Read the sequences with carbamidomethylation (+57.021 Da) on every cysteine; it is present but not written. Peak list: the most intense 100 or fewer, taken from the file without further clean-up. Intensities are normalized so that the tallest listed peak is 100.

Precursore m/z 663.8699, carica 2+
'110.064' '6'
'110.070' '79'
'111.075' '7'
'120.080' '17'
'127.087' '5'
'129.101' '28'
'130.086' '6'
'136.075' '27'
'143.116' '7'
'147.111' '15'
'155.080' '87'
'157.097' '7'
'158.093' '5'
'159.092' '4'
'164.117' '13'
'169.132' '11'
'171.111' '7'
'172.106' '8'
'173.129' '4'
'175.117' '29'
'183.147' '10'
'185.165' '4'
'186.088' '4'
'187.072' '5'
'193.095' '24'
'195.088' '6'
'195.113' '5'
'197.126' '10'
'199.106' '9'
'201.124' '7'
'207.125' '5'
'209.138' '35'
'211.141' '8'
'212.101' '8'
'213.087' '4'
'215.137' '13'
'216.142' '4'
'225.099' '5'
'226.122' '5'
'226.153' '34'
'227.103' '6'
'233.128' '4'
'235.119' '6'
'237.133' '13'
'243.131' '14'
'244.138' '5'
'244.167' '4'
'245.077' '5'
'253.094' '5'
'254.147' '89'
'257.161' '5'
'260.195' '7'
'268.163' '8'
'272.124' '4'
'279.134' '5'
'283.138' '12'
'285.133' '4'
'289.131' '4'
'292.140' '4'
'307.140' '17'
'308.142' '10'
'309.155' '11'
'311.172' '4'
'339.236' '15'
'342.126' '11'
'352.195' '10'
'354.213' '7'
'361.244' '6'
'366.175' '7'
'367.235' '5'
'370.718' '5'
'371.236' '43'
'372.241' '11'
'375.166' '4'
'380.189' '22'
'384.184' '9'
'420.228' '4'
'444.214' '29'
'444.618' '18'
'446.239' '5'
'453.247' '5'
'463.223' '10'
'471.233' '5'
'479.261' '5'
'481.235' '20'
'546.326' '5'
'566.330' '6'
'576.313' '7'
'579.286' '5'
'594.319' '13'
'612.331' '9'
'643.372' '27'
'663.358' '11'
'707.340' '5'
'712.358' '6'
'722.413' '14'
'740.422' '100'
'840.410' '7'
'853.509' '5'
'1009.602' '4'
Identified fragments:
- y1 +K, 147.111
- y2 +L, 260.195
- y3 +T, 361.244
- y5 +NA, 546.326
- y6 +P, 643.372
- y7 +P, 740.422
- y7++, 370.718
- y8 +I, 853.509
- y10 +GV, 1009.602
- b4, 375.166
- y1-H2O, 129.101
- y1-NH3, 130.086
- y7-H2O, 722.413
- a2, 193.095
- imm(Y), 136.075
Proposed peptides:
1. GYPGVIPPNATLK, probability 99%
PTMs: none
Formula: C62H99N15O17
Mass error: -6.8 ppm
Matched intensity: 21%
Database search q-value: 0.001
Organism: Clonorchis sinensis
Precursor neutral mass: 1325.725 Da
Residues whose order the peaks leave open: G1-P3, N9-A10

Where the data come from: Species in the dataset: Rattus norvegicus and Clonorchis sinensis. Proteins in urea lysis buffer were acetone precipitated, reduced, alkylated and trypsin digested, then desalted on Strata X SPE. NanoLC (EASY-nLC 1000, C18) coupled to an LTQ Orbitrap Elite, data-dependent top-20 HCD. The sample: time: adult stage. The proteins were cleaved with trypsin. MS used: LTQ Orbitrap Elite.